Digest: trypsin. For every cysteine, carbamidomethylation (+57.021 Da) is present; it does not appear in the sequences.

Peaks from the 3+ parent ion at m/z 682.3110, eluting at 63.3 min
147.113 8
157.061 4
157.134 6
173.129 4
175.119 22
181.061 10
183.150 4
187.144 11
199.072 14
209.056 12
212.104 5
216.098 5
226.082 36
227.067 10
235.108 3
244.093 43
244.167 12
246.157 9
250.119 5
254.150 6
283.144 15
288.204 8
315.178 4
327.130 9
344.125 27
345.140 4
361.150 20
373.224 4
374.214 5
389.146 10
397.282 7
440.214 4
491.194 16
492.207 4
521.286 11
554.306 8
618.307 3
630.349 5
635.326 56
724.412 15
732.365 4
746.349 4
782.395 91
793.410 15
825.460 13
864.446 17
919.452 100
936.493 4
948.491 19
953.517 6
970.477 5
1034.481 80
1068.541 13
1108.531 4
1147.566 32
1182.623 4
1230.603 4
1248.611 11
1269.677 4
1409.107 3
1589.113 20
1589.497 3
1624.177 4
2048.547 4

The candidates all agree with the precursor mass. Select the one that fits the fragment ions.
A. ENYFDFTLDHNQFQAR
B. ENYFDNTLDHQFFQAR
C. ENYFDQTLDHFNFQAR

C, that is, ENYFDQTLDHFNFQAR.

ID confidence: confident
Annotation:
175.119: y1+
216.098: a2+
226.082: b2-H2O+
227.067: b2-NH3+
244.093: b2+
246.157: y2+
327.130: int. DQT-H2O
345.140: int. DQT
374.214: y3+
389.146: b3-H2O+
492.207: int. FDQT
521.286: y4+
635.326: y5+
746.349: y12++
782.395: y6+
919.452: y7+
1034.481: y8+
1147.566: y9+
1230.603: y10-H2O+
1248.611: y10+
Probably mixed in: AAQNLHVVDIFSCSLDQTGLHELR/4 at m/z 681.60, with y2+ 288.204, y4+ 554.306, y6+ 724.412, y7+ 825.460, b9+ 948.491, y8+ 953.517, y9+ 1068.541